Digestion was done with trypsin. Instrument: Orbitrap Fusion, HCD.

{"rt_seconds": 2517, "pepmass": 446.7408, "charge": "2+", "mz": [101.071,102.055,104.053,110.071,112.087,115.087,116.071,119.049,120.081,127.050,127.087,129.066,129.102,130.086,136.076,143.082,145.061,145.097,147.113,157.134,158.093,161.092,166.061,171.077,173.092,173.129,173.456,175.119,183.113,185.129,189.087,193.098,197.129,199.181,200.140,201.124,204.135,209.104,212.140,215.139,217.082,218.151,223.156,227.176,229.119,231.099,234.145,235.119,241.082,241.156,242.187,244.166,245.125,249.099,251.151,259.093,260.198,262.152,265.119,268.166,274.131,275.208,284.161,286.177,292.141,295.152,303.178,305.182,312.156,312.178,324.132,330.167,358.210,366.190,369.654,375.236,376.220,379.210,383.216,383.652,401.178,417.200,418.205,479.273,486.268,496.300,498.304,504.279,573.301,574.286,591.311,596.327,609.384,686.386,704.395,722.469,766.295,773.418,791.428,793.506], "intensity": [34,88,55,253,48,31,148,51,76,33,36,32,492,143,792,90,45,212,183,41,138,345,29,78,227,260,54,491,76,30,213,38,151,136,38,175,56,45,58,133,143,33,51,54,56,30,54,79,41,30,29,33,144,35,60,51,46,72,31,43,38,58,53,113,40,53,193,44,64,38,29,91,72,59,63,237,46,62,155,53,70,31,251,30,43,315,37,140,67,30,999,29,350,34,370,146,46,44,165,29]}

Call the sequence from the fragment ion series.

A neutral mass of 891.467 Da follows from the precursor at m/z 446.7408 with charge 2+.

y series, C-terminal end first, starting from the mass of water plus a proton (19.018):
y1 175.119: +156.101 = R
y2 262.152: +87.033 = S
y3 375.236: +113.084 = L/I
y4 504.279: +129.043 = E
y5 591.311: +87.032 = S
y6 704.395: +113.084 = L/I
y7 791.428: +87.033 = S
Gap from the last y ion to MH+: 101.05 = T

Match: TSISEISR, calculated mass 891.466 Da. Caveat: nothing in these steps tells L from I.

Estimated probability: 0.99
Matched peaks:
| m/z | ion |
|---|---|
| 591.31 | y5 |
| 175.12 | y1 |
| 704.40 | y6 |
| 161.09 | a2 |
| 375.24 | y3 |
| 189.09 | b2 |
| 791.43 | y7 |
| 245.13 | y2-NH3 |
| 504.28 | y4 |
| 158.09 | y1-NH3 |
| 330.17 | internal-ISE |
| 102.06 | Imm-E |
| 171.08 | b2-H2O |
| 358.21 | y3-NH3 |
| 262.15 | y2 |
| 573.30 | y5-H2O |
| 312.16 | internal-ISE-H2O |
| 284.16 | b3-H2O |
| 112.09 | Imm-R-NH3 |
| 773.42 | y7-H2O |
| 486.27 | y4-H2O |
| 686.39 | y6-H2O |
| 417.20 | internal-SISE |
| 574.29 | y5-NH3 |